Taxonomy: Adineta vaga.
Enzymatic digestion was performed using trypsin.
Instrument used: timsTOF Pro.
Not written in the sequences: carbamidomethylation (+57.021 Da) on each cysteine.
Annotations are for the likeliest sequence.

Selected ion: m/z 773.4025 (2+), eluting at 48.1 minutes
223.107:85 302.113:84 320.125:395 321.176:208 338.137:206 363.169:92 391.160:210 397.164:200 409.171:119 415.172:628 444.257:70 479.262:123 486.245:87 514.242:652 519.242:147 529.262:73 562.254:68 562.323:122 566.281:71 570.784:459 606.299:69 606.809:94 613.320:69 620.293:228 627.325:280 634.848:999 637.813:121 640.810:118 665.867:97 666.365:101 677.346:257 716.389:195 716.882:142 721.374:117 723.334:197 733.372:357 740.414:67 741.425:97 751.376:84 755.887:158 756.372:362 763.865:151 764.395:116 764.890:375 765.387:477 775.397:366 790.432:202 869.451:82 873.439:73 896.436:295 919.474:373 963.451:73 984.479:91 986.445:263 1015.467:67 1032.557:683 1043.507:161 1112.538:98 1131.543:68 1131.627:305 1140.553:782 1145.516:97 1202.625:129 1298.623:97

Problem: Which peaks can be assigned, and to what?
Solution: 634.848 y11^2+, 1032.557 y9, 514.242 b4, 415.172 b3, 765.387 p-NH3^2+ isotope, 764.890 p-NH3^2+, 919.474 y8, 756.372 b6, 1131.627 y10, 627.325 b5, 677.346 y6, 321.176 y3, 790.432 y7, 397.164 b3-H2O, 479.262 internal-HVLE, 562.323 y5, 764.395 p-H2O^2+, 1112.538 b9, 984.479 b8, 486.245 a4, 869.451 b7, 613.320 b10^2+

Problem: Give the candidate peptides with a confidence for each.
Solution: NYHVLELDQLSSK
Match confidence: confident